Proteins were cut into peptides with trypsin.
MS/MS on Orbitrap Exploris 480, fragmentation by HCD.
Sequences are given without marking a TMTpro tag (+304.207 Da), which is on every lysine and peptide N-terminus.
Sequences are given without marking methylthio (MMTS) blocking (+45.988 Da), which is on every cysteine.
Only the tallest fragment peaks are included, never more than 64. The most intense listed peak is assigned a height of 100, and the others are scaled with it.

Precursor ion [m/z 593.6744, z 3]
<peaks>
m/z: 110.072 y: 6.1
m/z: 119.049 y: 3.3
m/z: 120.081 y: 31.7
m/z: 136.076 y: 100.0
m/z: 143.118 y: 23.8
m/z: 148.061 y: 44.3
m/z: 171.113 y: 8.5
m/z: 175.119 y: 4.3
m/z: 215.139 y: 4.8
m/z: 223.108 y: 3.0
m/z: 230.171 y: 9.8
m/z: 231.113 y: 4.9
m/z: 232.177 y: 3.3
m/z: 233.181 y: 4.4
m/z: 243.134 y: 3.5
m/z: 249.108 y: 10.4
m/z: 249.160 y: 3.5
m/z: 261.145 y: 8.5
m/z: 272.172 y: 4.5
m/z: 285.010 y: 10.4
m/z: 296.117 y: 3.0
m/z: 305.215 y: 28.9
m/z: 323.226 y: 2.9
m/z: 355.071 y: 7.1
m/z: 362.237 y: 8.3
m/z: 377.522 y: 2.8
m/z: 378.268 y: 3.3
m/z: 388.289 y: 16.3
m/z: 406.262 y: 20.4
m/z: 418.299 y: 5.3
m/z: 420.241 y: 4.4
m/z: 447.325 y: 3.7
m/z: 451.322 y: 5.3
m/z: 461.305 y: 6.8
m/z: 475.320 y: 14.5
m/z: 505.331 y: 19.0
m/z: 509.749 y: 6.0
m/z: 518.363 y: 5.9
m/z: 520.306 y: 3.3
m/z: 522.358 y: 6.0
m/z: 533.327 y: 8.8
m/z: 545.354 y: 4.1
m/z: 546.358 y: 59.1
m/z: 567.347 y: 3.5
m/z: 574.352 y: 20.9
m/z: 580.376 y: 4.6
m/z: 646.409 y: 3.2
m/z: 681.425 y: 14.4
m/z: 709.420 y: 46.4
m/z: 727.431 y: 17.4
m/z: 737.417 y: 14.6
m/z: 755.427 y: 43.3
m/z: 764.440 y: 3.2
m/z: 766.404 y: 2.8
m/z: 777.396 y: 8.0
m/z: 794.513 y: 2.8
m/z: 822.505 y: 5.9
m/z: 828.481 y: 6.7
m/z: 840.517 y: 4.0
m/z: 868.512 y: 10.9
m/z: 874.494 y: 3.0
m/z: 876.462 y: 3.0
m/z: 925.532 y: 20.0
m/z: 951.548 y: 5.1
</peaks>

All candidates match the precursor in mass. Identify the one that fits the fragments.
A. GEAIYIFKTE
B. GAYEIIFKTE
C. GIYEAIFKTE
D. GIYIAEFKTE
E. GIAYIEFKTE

Answer: E (GIAYIEFKTE). For the b and y ions, the match counts are 5 for A, 5 for B, 6 for C, 7 for D and 9 for E.

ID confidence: 99%
Ion assignments: 148.061 -> y1 +E; 249.108 -> y2 +T; 828.481 -> y4 +FK; 362.237 -> b1 +G; 475.320 -> b2 +I; 546.358 -> b3 +A; 709.420 -> b4 +Y; 822.505 -> b5 +I; 951.548 -> b6 +E; 447.325 -> a2; 518.363 -> a3; 681.425 -> a4; 794.513 -> a5; 215.139 -> internal IE-CO; 243.134 -> internal IE; 580.376 -> internal FK; 120.081 -> immonium F; 136.076 -> immonium Y; 305.215 -> intact tag